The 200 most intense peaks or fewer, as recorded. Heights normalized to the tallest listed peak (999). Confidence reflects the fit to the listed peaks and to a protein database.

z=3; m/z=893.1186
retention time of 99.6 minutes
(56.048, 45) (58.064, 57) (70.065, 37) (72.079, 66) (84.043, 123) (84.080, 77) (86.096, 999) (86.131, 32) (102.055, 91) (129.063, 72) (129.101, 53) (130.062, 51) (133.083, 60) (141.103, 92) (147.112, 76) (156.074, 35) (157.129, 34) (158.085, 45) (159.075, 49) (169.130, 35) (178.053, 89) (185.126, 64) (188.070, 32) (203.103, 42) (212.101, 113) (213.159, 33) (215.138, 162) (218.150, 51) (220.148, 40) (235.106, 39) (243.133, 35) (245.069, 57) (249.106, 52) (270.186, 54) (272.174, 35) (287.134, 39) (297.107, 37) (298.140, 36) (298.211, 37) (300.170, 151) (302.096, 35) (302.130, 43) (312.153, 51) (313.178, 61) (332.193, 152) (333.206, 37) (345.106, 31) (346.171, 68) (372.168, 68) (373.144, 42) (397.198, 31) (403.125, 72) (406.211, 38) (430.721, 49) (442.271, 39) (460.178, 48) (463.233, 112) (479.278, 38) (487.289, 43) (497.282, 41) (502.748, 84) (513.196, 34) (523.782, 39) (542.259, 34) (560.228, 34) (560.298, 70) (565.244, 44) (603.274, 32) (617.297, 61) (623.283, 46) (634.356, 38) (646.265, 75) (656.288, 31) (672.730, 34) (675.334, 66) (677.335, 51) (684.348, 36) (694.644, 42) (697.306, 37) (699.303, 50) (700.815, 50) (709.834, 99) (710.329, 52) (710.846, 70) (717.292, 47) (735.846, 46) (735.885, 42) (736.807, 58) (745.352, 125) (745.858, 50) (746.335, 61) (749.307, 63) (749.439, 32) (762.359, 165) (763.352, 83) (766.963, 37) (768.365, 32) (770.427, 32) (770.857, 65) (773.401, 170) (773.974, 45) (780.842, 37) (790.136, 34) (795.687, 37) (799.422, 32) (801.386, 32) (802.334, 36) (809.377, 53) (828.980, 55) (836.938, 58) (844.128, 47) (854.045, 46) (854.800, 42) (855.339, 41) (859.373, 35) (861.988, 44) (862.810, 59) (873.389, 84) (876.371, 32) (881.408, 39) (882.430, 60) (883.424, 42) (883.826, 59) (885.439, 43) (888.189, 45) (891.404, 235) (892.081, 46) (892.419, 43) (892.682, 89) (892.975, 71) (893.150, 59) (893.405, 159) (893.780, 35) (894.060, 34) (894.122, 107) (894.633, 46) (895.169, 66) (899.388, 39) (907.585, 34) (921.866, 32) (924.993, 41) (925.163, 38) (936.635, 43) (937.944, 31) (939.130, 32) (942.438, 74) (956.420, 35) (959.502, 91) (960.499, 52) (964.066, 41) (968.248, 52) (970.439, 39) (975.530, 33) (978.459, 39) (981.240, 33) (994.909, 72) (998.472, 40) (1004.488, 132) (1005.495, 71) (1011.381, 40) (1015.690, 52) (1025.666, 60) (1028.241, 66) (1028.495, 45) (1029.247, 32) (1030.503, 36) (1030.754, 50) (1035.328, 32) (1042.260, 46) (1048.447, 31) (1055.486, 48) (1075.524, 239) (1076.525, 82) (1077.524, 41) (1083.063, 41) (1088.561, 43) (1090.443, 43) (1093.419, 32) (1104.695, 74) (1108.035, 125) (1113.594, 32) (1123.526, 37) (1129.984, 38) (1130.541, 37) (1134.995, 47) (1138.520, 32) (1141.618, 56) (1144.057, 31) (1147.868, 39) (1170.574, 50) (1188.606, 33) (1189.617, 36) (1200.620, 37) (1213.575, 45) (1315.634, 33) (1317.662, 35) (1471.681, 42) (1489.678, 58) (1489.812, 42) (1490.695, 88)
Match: LWYPNVSVSAEDGAIAIESDVENAK
P(correct): 0.90
Molecular formula: C118H181N29O42
Monoisotopic mass: 2676.2919 Da
Error: +15.7 ppm
From protein: Large ribosomal subunit protein uL6 (rplF, I3R7P3)
Location: 34-58
Measured neutral mass: 2676.334 Da
Residues the ladder does not order: L1-W2, P4-V6, S7-V8, S9-A14, V21-E22
Explained peaks: 86.096 immonium L/I | 1075.524 y10 | 891.404 y8 | 773.401 b6 | 762.359 y7 | 215.138 internal IE-CO | 332.193 y3 | 300.170 b2 | 1004.488 y9 | 1108.035 y22++ | 84.043 immonium E-H2O | 212.101 internal PN | 463.233 b3 | 959.502 b8 | 102.055 immonium E | 873.389 y8-H2O | 502.748 y9++ | 1076.525 y10 iso1 | 84.080 immonium K-NH3 | 147.112 y1 | 1005.495 y9 iso1 | 560.298 y5 | 72.079 immonium V | 675.334 y6 | 1489.678 b14 | 129.101 y1-H2O | 960.499 b8 iso1 | 218.150 y2 | 159.075 internal SA | 158.085 y3-NH3++ | 1471.681 b14-H2O | 1077.524 y10 iso2 | 298.211 internal IAI | 70.065 immonium P | 1189.617 y11 iso1 | 272.174 a2 | 243.133 internal IE | 302.096 internal EDG | 1188.606 y11

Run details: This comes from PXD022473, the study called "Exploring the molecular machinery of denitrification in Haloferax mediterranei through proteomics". The sample analysed here came from Haloferax mediterranei ATCC 33500. Sample conditions: strain: R-4 (ATCC 33500); material: membrane fraction (detergent micelles); genotype: wild type; treatment: anaerobic with 50 mM nitrate (denitrifying); time: 6 days anaerobic incubation; medium: 20% salt water with 0.5% yeast extract; extract: Triton X-100 solubilised membrane proteins; method: reversed-phase peptide LC, positive ESI QTOF, Auto MS/MS. Proteolysis: trypsin. Note that fragmentation was by CID.